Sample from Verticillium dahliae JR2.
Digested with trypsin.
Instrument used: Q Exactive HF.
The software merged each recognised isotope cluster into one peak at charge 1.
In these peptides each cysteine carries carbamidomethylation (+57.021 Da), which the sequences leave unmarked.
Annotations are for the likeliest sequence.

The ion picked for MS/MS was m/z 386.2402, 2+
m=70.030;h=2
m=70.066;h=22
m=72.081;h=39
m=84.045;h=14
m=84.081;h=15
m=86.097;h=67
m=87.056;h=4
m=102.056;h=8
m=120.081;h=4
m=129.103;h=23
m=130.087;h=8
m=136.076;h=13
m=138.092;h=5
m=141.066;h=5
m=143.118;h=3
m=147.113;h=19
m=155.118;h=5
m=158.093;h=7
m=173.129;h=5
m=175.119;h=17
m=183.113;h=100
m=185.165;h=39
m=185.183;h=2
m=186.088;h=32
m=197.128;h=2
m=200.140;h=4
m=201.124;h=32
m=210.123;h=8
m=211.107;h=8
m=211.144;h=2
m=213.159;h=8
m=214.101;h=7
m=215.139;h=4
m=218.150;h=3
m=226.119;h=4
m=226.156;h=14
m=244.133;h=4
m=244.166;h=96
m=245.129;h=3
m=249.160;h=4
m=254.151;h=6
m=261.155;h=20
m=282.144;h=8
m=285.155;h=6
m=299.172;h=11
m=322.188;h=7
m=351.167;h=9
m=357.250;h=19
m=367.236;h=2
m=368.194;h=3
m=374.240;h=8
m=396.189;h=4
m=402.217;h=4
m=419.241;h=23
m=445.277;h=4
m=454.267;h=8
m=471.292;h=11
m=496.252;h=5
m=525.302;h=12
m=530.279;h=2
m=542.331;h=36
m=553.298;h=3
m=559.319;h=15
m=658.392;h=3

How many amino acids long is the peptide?
7 residues.

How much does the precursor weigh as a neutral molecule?
First m/z − 1.00728, then × 2: 770.466 Da.

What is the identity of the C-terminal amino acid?
Residue: lysine (K).

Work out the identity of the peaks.
- 72.081: Imm-V
- 84.081: Imm-K-NH3
- 86.097: Imm-L/I
- 87.056: Imm-N
- 129.103: y1-H2O
- 130.087: y1-NH3
- 147.113: y1
- 185.165: a2
- 213.159: b2
- 261.155: y2
- 285.155: int(VNA)
- 299.172: int(NAL)
- 374.240: y3
- 445.277: y4
- 559.319: y5
- 658.392: y6

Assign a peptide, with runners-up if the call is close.
LVNALNK
ID confidence: 99%

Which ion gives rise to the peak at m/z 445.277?
The peak at m/z 445.277 is the ion y4, which here means the last 4 residues (ALNK), charge 1+.

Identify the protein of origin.
DUF1687 domain-containing protein (BJF96_g8773, A0A2J8F9H1), residues 134 to 140.